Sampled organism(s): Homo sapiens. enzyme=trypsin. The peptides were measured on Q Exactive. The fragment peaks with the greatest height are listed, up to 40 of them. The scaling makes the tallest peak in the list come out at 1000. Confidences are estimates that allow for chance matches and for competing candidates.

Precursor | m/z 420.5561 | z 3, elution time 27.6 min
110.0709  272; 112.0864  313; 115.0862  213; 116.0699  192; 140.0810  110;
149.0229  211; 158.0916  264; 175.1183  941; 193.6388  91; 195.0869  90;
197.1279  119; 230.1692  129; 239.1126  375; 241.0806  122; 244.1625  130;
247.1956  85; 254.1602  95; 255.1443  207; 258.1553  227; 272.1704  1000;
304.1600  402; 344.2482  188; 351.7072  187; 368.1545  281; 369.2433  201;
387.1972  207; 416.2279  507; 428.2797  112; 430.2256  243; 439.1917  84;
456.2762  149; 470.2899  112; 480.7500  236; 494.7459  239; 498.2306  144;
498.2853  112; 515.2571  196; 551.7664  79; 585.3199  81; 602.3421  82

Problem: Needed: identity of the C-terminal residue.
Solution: That is arginine (R).

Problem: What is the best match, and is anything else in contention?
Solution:
* (tmt)-RESQEEPR - very strong

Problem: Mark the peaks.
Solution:
175.1183  y1
272.1704  y2
193.6388  b1^2
602.3421  b3
430.2256  b5^2
494.7459  b6^2
158.0916  y1-NH3
254.1602  y2-H2O
255.1443  y2-NH3
498.2853  b2-NH3
585.3199  b3-NH3
112.0864  immonium R-NH3
230.1692  intact tag